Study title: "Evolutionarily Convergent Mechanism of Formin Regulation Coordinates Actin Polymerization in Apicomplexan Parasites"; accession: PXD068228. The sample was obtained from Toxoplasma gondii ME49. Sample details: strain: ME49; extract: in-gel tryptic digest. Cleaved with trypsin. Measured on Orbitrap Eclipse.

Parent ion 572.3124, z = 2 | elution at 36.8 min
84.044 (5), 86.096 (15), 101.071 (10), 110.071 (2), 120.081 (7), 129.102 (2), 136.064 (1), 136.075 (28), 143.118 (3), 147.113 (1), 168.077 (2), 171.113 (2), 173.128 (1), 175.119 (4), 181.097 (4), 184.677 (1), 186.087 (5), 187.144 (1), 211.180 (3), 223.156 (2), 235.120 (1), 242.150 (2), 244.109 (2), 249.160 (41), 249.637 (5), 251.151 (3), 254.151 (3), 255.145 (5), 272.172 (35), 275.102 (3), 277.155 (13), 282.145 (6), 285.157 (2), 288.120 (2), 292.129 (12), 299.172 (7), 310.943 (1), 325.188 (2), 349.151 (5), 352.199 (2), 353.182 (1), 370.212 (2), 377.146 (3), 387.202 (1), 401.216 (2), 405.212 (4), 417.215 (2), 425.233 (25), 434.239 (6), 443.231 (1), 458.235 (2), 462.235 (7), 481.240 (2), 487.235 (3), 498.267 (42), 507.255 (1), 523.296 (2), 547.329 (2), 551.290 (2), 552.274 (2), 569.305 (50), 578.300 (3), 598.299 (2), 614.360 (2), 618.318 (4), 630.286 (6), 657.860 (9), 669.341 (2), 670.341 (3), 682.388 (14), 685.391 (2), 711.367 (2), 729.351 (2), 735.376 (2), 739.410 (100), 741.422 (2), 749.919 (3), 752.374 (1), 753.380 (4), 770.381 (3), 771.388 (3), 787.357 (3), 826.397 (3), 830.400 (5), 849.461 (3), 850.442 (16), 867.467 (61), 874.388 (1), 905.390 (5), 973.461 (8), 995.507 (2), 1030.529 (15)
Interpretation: IYQGIAPEPR
Probability correct: 0.99
Modified residues: none
Share of listed intensity explained: 78%
Bonds covered: 9 of 9
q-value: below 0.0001
Protein: Transmembrane protein (TGME49_212300, S8G5E3)
Protein positions: 513-522
Measured neutral mass: 1142.610 Da
Order not shown by the fragments: none
Fragment annotation:
| m/z | ion |
|---|---|
| 84.044 | immonium E-H2O |
| 86.096 | immonium L/I |
| 101.071 | immonium Q |
| 136.075 | immonium Y |
| 143.118 | internal-GI-CO |
| 171.113 | internal-GI |
| 175.119 | y1 |
| 186.087 | internal-QG |
| 242.150 | internal-GIA |
| 249.160 | a2 |
| 255.145 | y2-NH3 |
| 272.172 | y2 |
| 277.155 | b2 |
| 285.157 | y5++ |
| 292.129 | internal-YQ |
| 299.172 | internal-QGI |
| 349.151 | internal-YQG |
| 370.212 | y7++ |
| 387.202 | b3-H2O |
| 401.216 | y3 |
| 405.212 | b3 |
| 425.233 | y8-H2O++ |
| 434.239 | y8++ |
| 462.235 | b4 |
| 481.240 | y4-NH3 |
| 498.267 | y4 |
| 507.255 | y9-NH3++ |
| 551.290 | y5-H2O |
| 552.274 | y5-NH3 |
| 569.305 | y5 |
| 682.388 | y6 |
| 739.410 | y7 |
| 849.461 | y8-H2O |
| 850.442 | y8-NH3 |
| 867.467 | y8 |
| 1030.529 | y9 |